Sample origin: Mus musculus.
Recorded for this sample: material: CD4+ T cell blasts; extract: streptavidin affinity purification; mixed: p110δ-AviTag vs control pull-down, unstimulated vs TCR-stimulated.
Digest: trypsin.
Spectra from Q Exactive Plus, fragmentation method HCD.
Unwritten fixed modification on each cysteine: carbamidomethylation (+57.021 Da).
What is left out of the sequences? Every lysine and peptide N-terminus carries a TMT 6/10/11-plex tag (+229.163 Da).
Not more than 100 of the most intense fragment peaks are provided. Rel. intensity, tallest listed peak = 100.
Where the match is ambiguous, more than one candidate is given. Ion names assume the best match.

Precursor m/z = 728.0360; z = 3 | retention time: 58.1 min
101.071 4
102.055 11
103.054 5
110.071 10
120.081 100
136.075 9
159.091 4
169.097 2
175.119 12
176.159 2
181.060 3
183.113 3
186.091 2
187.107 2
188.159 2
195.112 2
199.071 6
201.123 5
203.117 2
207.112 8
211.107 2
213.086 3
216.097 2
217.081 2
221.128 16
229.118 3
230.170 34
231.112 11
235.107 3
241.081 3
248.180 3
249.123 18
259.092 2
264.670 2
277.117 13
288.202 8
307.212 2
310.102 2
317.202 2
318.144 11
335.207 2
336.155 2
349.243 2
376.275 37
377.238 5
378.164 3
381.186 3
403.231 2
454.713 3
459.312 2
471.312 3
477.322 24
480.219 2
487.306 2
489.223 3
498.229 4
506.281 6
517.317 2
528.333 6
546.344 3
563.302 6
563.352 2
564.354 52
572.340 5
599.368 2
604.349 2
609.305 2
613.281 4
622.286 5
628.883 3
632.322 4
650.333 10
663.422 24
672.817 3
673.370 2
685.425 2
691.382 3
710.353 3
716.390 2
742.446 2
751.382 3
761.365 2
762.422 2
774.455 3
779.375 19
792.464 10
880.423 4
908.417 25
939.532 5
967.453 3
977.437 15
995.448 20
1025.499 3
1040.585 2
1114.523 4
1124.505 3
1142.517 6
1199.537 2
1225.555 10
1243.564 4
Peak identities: 120.081 = Imm-F, 564.354 = y(3), 376.275 = y(1), 230.170 = tag ion, 908.417 = b(6), 477.322 = y(2), 663.422 = y(4), 995.448 = b(7), 779.375 = b(5), 249.123 = internal FT, 221.128 = internal FT-CO, 977.437 = b(7)-H2O, 277.117 = internal FQ[+0.9840], 102.055 = Imm-E, 318.144 = internal SFT-H2O, 231.112 = internal FT-H2O, 1225.555 = b(9)-H2O, 792.464 = y(5), 650.333 = b(4), 207.112 = internal SF-CO, 563.302 = b(3), 199.071 = internal SE-H2O, 1142.517 = b(8), 506.281 = b(2), 939.532 = y(6), 377.238 = b(1), 201.123 = internal Q[+0.9840]V-CO, 880.423 = a(6), 632.322 = b(4)-H2O, 1114.523 = a(8), 1243.564 = b(9), 378.164 = internal TFQ[+0.9840], 751.382 = a(5), 229.118 = internal Q[+0.9840]V, 241.081 = internal EE-H2O, 546.344 = y(3)-H2O, 1124.505 = b(8)-H2O, 235.107 = internal SF, 967.453 = a(7), 774.455 = y(5)-H2O, 761.365 = b(5)-H2O, 217.081 = internal SE, 349.243 = a(1), 1040.585 = y(7), 459.312 = y(2)-H2O, 259.092 = internal EE, 187.107 = internal VS, 169.097 = internal VS-H2O, 336.155 = internal SFT
First choice: FEGSEESFTFQ[+0.9840]VSTK
Assignment confidence: 0.99
Formula: C93[13C]8H150N18[15N]2O33
Cleavages seen: 14 of 14
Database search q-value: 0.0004
Neutral mass: 2181.086 Da